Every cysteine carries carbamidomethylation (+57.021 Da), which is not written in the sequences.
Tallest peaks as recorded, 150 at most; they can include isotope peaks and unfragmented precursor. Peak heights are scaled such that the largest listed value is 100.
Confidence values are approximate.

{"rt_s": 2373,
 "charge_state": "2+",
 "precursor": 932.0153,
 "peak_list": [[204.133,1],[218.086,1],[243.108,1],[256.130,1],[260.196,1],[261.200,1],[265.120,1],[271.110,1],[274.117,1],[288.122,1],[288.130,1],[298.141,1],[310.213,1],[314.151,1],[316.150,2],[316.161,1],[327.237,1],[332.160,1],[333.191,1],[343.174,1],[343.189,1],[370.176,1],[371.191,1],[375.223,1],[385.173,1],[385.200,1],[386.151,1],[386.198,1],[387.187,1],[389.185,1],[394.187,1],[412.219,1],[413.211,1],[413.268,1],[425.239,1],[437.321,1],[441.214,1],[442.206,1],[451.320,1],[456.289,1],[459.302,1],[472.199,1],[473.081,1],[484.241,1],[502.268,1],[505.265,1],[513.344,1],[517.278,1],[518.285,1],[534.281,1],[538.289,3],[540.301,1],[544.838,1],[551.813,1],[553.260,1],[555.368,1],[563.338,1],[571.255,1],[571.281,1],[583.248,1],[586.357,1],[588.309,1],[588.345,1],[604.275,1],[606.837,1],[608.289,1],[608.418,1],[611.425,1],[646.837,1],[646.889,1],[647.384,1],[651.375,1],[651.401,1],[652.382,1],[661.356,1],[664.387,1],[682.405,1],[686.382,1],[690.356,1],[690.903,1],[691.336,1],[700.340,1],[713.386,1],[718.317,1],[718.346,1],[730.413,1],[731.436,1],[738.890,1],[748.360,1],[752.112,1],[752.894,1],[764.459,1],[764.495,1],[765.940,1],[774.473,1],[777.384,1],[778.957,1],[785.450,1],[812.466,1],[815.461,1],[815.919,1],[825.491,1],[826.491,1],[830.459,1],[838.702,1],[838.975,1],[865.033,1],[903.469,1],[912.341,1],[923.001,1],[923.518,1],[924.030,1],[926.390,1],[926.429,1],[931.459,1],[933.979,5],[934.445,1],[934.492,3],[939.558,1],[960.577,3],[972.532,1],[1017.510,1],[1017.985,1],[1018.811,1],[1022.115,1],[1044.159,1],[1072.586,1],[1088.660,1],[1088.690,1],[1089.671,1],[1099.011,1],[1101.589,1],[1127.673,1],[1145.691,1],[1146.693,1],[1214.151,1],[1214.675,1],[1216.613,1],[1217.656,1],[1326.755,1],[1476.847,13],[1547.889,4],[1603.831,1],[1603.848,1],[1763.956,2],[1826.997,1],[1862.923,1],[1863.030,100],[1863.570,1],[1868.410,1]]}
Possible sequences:
* VSEAPSFGKPVLLYDLK (good)
Elemental formula: C88H139N19O25 | Theoretical neutral mass: 1862.0190 Da | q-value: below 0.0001 | From protein: Chromosome partitioning protein ParA (parA, B8GW31) | Order not shown by the fragments: P10-V11, L16-K17
Identified fragments:
  256.13 internal APS
  260.20 y2
  288.12 internal SEA
  298.14 b3-18
  310.21 internal PVL
  314.15 internal PSF-18
  316.15 b3
  332.16 internal PSF
  333.19 internal FGK
  375.22 y3
  385.17 internal SEAP
  387.19 b4
  389.19 internal PSFG
  484.24 b5
  505.27 internal LLYD
  517.28 internal PSFGK
  518.29 internal PSFGK M+1
  538.29 y4
  544.84 y9^2
  553.26 b6-18
  571.28 b6
  586.36 internal PVLLY
  606.84 b12^2
  646.89 y11^2
  647.38 y11^2 M+1
  651.38 y5
  700.34 b7-18
  718.35 b7
  730.41 y13-17^2
  764.46 y6
  765.94 y14-17^2
  830.46 y15-17^2
  838.98 y15^2
  903.47 b9
  923.00 precursor-18^2
  923.52 precursor-17^2
  960.58 y8
  1088.66 y9
  1089.67 y9 M+1
  1127.67 y10-18
  1145.69 y10
  1146.69 y10 M+1
  1476.85 y13
  1547.89 y14
  1603.83 b15
  1763.96 y16
  1863.03 precursor

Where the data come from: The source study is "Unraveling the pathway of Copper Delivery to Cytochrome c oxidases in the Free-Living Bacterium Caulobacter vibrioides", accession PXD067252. The sample is from Caulobacter vibrioides NA1000. Sample details: strain: NA1000; material: whole cells. Digestion of the proteins employed trypsin. The instrument used was timsTOF Pro.